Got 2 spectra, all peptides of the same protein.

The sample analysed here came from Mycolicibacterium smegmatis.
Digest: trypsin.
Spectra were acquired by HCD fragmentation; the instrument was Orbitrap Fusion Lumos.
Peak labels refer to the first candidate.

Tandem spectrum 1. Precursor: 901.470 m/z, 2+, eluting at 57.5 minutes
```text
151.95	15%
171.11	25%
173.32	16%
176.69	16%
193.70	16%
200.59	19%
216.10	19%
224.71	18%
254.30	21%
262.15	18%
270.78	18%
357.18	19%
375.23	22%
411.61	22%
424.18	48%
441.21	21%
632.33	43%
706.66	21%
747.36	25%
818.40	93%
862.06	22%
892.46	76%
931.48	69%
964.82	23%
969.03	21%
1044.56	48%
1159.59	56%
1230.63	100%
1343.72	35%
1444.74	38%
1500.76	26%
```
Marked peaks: 262.15 -> y2, 375.23 -> y3, 632.33 -> y5, 747.36 -> y6, 818.40 -> y7, 931.48 -> y8, 1044.56 -> y9, 1159.59 -> y10, 1230.63 -> y11, 1343.72 -> y12, 216.10 -> b2, 441.21 -> b5-18, 892.46 -> precursor-18^2
Top candidate: QSAATIADLLADQELSR (prob. 99%)

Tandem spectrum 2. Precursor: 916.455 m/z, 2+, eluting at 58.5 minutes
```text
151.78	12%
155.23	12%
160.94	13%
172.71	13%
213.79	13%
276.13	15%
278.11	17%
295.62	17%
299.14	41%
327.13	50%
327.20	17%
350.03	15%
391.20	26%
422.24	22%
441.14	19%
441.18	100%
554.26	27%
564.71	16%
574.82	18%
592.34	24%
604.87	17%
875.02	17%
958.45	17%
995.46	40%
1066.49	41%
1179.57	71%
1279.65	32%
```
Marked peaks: 422.24 -> y3, 592.34 -> y5, 995.46 -> y9, 1066.49 -> y10, 1179.57 -> y11, 327.13 -> b2, 441.18 -> b3, 554.26 -> b4, 299.14 -> a2, 276.13 -> internal-FQ, 278.11 -> internal-YN, 327.20 -> internal-NLV, 391.20 -> internal-YNL
Top candidate: YYNLVLADC(cam)GAGLFQK (prob. 99%)

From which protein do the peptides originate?
CobQ/CobB/MinD/ParA nucleotide binding domain-containing protein (MSMEG_0067, A0QNJ7).

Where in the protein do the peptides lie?
QSAATIADLLADQELSR (276-292), YYNLVLADCGAGLFQK (337-352).

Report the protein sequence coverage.
The covered part amounts to 33 of 474 residues (7%).